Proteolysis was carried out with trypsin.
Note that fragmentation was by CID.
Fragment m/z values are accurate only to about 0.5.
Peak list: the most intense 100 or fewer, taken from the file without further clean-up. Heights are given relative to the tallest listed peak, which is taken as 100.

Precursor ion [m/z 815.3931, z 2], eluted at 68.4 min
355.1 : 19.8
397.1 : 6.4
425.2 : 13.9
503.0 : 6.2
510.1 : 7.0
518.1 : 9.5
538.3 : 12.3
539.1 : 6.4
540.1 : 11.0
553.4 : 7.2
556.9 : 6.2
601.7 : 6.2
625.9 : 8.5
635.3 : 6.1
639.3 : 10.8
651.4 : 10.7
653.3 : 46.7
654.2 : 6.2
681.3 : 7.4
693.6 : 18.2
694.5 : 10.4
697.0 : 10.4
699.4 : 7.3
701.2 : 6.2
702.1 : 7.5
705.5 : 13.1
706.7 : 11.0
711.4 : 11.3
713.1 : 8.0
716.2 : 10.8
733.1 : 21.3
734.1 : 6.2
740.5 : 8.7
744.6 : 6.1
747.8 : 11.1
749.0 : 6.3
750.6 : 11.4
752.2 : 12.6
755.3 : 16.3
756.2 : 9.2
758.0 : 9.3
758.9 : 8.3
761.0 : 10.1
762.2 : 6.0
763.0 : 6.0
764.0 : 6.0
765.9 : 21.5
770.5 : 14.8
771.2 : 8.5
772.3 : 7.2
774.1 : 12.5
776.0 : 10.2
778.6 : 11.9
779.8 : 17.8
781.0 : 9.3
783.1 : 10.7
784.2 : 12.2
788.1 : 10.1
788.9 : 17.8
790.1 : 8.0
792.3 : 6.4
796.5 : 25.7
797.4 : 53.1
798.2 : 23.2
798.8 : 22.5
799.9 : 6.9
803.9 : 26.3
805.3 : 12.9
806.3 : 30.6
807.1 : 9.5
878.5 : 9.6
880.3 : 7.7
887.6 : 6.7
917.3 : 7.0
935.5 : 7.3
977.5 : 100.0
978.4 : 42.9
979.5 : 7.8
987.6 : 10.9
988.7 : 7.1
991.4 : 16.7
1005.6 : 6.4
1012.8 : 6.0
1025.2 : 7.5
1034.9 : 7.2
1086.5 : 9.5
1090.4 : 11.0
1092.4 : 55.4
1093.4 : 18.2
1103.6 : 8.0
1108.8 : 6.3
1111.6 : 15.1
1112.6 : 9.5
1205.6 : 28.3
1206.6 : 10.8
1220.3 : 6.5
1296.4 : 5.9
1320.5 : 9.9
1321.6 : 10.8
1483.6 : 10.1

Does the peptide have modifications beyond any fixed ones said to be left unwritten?
No, nothing to report.

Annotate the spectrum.
540.1 (y4+), 639.3 (y5+), 880.3 (y7+), 977.5 (y8+), 1092.4 (y9+), 705.5 (y12++), 538.3 (b5+), 653.3 (b6+), 991.4 (b9+), 1090.4 (b10+), 1320.5 (b12+), 1483.6 (b13+), 635.3 (b6-H2O+), 397.1 (a4+), 425.2 (y3+ or b4+), 1205.6 (y10+ or b11+), 806.3 (prec-H2O++), 654.2 (b6+ 13C), 978.4 (y8+ 13C), 1093.4 (y9+ 13C)

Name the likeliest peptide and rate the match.
YGGFLDPQIVDDYK
Conf.: firm

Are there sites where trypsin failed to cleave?
None present.